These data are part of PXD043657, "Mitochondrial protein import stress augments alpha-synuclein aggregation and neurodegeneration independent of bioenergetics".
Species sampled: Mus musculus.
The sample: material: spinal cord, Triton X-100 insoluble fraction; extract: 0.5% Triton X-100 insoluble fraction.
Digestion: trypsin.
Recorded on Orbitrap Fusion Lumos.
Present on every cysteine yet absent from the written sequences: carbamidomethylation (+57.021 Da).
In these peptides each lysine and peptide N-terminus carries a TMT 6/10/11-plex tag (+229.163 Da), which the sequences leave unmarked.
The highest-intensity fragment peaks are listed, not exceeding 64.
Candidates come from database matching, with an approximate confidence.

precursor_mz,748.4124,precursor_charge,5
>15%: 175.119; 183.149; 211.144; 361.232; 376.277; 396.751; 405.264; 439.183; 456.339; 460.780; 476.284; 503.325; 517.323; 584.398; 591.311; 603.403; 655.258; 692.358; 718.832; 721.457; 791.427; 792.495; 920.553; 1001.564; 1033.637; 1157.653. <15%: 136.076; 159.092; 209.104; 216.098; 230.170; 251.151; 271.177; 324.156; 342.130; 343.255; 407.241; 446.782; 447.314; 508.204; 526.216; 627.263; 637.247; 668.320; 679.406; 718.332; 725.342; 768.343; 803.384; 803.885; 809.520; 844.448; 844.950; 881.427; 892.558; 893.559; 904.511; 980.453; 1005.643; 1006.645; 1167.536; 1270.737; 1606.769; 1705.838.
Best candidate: LIQHAQIPPEDSEIITNMAHLGVPIVTDSTLR, 0.99
Precursor mass error: +6.2 ppm
Organism: Mus musculus
Residues whose order the peaks leave open: P8-E13, I14-H20, G22-V23, S29-L31
Matched peaks: 175.119 is y1; 476.284 is y4; 591.311 is y5; 692.358 is y6; 791.427 is y7; 904.511 is y8; 1001.564 is y9; 1157.653 is y11; 1270.737 is y12; 343.255 is b1; 456.339 is b2; 584.398 is b3; 721.457 is b4; 361.232 is b4 2+; 792.495 is b5; 396.751 is b5 2+; 920.553 is b6; 460.780 is b6 2+; 1033.637 is b7; 517.323 is b7 2+; 844.448 is b13 2+; 271.177 is y2-NH3; 892.558 is a6; 1005.643 is a7; 183.149 is int. IP-CO; 209.104 is int. HA; 211.144 is int. IP; 216.098 is int. TN; 251.151 is int. HL; 324.156 is int. PPE; 342.130 is int. PED; 407.241 is int. HLGV; 439.183 is int. PPED; 526.216 is int. PPEDS; 655.258 is int. PPEDSE; 230.170 is whole tag; 844.950 is b13 2+ iso1; 893.559 is a6 iso1; 1006.645 is a7 iso1